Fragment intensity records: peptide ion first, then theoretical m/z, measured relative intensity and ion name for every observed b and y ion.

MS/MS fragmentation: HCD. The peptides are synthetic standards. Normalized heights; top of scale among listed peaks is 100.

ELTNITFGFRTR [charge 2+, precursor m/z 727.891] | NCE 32
175.119	61	y1
243.134	54	b2
276.167	24	y2
344.182	22	b3
392.217	7	y6++
442.741	18	y7++
458.225	35	b4
499.283	21	y8++
556.304	24	y9++
571.309	21	b5
579.336	11	y4
606.828	81	y10++
636.358	31	y5
663.370	100	y11++
672.356	9	b6
783.426	41	y6
884.474	80	y7
997.558	21	y8
1111.601	18	y9
1179.616	16	b10
1212.648	17	y10
1280.663	18	b11

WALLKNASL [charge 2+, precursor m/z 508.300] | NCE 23
132.102	16	y1
219.134	14	y2
258.124	76	b2
290.171	1	y3
371.208	22	b3
379.742	4	y7++
399.237	2	b7++
404.214	2	y4
442.753	9	b8++
484.292	7	b4
532.309	25	y5
612.387	2	b5
645.393	46	y6
726.430	2	b6
758.477	100	y7
797.467	11	b7
829.514	35	y8
884.499	16	b8

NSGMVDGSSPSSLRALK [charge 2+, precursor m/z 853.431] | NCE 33
147.113	11	y1
202.082	62	b2
259.104	95	b3
260.197	5	y2
331.234	6	y3
390.144	50	b4
436.272	2	y8++
479.788	2	y9++
487.335	11	y4
489.213	9	b5
551.814	9	y11++
600.419	5	y5
604.240	10	b6
609.328	10	y12++
658.862	11	y13++
687.451	6	y6
724.382	8	y14++
752.893	21	y15++
774.483	5	y7
796.409	16	y16++
871.536	77	y8
958.568	44	y9
1045.600	20	y10
1102.621	88	y11
1217.648	100	y12
1316.717	50	y13
1375.627	1	b14
1446.664	2	b15
1447.757	6	y14
1504.779	5	y15

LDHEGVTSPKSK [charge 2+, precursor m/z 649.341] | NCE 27
147.113	1	y1
234.145	12	y2
366.177	16	b3
459.293	13	y4
495.220	22	b4
532.772	1	b10++
535.285	100	y10++
546.325	10	y5
552.241	5	b5
576.288	8	b11++
592.799	17	y11++
647.372	21	y6
651.310	16	b6
746.441	2	y7
752.357	6	b7
803.462	36	y8
839.389	8	b8
932.505	23	y9
1064.537	7	b10
1151.569	2	b11

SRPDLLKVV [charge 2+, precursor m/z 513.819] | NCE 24
118.086	1	y1
217.155	20	y2
244.140	3	b2
345.250	6	y3
405.745	11	b7++
455.279	100	b8++
456.220	5	b4
569.304	5	b5
571.418	2	y5
682.388	40	b6
783.497	2	y7
810.483	39	b7